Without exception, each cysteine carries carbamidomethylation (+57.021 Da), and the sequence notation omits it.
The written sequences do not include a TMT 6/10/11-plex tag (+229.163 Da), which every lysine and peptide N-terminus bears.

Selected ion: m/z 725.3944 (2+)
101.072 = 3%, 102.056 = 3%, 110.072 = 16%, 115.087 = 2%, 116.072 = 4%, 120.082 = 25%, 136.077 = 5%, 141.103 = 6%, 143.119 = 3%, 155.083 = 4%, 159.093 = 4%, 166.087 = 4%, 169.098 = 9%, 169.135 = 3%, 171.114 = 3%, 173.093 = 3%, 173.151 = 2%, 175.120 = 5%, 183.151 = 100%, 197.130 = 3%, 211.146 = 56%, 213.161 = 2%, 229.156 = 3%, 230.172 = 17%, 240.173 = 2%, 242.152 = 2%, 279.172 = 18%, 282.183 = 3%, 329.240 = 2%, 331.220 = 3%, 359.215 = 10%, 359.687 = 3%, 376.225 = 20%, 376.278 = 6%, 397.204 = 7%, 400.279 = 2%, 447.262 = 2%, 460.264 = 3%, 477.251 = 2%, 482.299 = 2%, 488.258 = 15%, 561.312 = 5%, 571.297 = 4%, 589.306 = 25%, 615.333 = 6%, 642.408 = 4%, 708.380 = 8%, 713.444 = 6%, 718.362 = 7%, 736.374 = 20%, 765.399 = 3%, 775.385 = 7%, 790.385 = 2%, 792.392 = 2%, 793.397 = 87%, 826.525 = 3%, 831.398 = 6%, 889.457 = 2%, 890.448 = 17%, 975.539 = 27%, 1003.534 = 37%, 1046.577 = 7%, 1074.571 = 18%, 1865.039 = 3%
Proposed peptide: EETFGPLAPLF - firm, 99%
Modifications: only the fixed ones
Formula: C67[13C]4H105N12[15N]O19
Calculated mass: 1448.7754 Da
Cleavages seen: 10 of 10
Cleavage: one end was not made by the enzyme
Residues whose order the peaks leave open: none
Peaks accounted for: int PL-CO 183.151, b5 793.397, int PL 211.146, b7 1003.534, a7 975.539, imm(F) 120.082, b3 589.306, y3 376.225, b4 736.374, b8 1074.571, y2 279.172, cleaved tag 230.172, b6 890.448, b2 488.258, b1 359.215, int AP 169.098, a4 708.380, a8 1046.577, b4-H2O 718.362, b5-H2O 775.385, int AP-CO 141.103, a3 561.312, b3-H2O 571.297, y1 166.087, int GP 155.083, int PLA 282.183, a2 460.264, a5 765.399, imm(E) 102.056, a1 331.220, y4 447.262

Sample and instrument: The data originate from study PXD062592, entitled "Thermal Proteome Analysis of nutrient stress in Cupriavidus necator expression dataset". The specimen is from Cupriavidus necator H16. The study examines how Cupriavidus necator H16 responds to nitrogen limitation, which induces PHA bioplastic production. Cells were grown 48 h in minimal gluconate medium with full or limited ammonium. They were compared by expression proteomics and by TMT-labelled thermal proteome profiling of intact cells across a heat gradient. Experimental condition: strain: H16; material: cells. Proteins were subjected to digestion with trypsin. Acquired on Q Exactive. The peak lists were processed by MaxQuant, which moves fragments of known charge to their 1+ m/z.